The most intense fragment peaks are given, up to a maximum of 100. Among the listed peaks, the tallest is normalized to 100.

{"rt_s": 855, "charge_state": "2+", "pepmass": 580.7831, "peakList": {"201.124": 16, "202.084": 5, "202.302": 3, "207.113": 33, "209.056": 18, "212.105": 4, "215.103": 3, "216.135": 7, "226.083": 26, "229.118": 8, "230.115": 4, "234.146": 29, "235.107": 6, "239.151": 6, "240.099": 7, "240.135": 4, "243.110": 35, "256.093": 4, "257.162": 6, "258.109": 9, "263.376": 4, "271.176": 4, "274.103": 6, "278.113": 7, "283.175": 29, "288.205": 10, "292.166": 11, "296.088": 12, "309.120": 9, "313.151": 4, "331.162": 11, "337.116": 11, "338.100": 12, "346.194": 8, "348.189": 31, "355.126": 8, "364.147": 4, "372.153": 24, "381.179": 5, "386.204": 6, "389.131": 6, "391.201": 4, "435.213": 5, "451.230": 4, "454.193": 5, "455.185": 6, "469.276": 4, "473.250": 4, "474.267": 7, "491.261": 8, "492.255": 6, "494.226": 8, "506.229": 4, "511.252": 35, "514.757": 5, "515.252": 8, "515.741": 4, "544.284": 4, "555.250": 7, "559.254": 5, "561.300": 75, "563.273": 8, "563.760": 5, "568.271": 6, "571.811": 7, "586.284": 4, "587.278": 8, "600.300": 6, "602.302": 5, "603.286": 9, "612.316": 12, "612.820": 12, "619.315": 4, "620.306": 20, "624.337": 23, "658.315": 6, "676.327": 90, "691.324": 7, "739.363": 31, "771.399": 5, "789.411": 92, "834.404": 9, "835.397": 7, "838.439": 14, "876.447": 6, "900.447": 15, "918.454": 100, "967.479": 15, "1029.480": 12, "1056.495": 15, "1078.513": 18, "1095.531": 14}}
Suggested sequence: NQELDSE(+57.02)IR - 90%
PTMs: carbamidomethylation on E7
Precursor mass error: +4.1 ppm
Backbone bonds with an ion: 6 of 8
From protein: Apolipophorin isoform X1 (LOC113521068, A0A6J1X726)
Location: 526-534
Organism: Galleria mellonella
Neutral mass: 1159.552 Da
What each peak is: 201.12 int(LD-28) | 226.08 b2-17 | 229.12 int(LD) | 230.12 int(QE-28) | 240.10 int(QE-18) | 243.11 b2 | 256.09 int(SE(+57.02)-18) | 258.11 int(QE) | 271.18 y2-17 | 274.10 int(SE(+57.02)) | 288.21 y2 | 355.13 b3-17 | 372.15 b3 | 386.20 y6-18^2+ | 389.13 int(DSE(+57.02)) | 474.27 y3 | 514.76 y8-18^2+ | 515.25 y8-17^2+ | 561.30 y4 | 658.32 y5-18 | 676.33 y5 | 771.40 y6-18 | 789.41 y6 | 900.45 y7-18 | 918.45 y7 | 1029.48 y8-17

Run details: The sample comes from Galleria mellonella. Experimental condition: material: saliva; time: larva; medium: beeswax. Cleaved with trypsin. Measurements were performed with Q Exactive HF as the instrument.